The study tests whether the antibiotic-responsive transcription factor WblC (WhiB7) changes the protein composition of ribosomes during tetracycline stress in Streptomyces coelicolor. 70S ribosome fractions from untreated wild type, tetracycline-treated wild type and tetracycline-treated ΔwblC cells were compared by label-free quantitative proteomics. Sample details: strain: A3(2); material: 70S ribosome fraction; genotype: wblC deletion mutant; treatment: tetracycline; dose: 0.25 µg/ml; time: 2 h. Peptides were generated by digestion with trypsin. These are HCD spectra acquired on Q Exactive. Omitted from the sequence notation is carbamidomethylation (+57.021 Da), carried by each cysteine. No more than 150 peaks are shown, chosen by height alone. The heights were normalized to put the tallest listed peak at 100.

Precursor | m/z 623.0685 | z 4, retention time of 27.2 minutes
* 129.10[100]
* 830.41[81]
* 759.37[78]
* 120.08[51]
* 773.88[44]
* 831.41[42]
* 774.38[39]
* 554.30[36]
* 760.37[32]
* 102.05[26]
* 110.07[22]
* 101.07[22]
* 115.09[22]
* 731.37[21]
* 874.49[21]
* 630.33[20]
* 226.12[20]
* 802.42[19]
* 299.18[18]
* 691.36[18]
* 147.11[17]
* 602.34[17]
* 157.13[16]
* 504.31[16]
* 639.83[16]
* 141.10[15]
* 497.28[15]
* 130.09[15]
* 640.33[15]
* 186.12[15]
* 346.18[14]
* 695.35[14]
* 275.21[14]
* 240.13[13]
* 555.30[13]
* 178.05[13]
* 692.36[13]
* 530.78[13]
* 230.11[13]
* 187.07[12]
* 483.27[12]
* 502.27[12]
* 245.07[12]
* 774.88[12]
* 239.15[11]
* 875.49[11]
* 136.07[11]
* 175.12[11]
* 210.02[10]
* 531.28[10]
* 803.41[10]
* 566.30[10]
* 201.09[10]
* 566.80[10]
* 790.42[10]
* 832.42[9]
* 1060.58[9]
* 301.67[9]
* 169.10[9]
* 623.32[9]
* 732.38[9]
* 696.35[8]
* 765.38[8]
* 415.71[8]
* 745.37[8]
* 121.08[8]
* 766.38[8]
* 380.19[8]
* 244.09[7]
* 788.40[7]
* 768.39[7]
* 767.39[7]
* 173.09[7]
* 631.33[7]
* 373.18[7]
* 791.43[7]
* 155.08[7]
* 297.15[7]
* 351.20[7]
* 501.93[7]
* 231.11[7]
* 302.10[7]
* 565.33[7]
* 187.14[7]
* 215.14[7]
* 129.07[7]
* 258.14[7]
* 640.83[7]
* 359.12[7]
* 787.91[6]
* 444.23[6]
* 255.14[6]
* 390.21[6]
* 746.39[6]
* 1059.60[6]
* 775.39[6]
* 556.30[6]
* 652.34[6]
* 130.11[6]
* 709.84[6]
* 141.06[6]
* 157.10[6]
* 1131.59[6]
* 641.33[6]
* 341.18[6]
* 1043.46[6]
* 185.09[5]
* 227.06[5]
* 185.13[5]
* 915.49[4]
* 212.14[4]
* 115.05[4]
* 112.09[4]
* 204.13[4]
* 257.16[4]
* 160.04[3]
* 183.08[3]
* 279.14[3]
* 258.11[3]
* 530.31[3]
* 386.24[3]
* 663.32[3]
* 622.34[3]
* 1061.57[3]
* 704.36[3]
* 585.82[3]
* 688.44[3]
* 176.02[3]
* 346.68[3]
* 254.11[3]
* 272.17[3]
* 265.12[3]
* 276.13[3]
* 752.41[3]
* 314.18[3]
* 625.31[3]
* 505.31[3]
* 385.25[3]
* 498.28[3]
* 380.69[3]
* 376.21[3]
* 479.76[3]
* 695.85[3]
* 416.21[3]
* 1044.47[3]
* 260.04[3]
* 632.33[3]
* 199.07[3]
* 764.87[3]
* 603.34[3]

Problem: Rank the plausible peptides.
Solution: AARPSFEAIGGEDEGKGEAITQKK
Match confidence: 0.99

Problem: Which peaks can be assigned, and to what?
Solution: y1-H2O 129.10; b8 830.41; b7 759.37; imm(F) 120.08; y15 2+ 773.88; b8 M+1 831.41; y15 2+ M+1 774.38; b7 M+1 760.37; imm(E) 102.05; imm(Q) 101.07; a2 115.09; a7 731.37; y8 874.49; b6 630.33; a8 802.42; b3 299.18; y1 147.11; a6 602.34; y4 504.31; y1-NH3 130.09; y2 275.21; b5 483.27; y15 2+ M+2 774.88; y8 M+1 875.49; b8 M+2 832.42; a7 M+1 732.38; b8 2+ 415.71; y14 2+ 745.37; imm(F) M+1 121.08; b7 2+ 380.19; internal GGE 244.09; b6 M+1 631.33; internal GED 302.10; internal GGED 359.12; y10 1059.60; y12 2+ 652.34; y1-H2O M+1 130.11; imm(R-NH3) 112.09; internal GEA 258.11; y10 2+ 530.31; y3-NH3 386.24; y11-H2O 2+ 585.82; y6 688.44; y4 M+1 505.31; y3-H2O 385.25; b7 2+ M+1 380.69; b8 2+ M+1 416.21; y15-H2O 2+ 764.87; a6 M+1 603.34

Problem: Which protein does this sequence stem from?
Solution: Small ribosomal subunit protein bS16 (rpsP, O69879), residues 99 to 122.

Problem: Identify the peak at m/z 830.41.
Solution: Assignment for m/z 830.41: b8, i.e. the first 8 residues (AARPSFEA), charge 1+.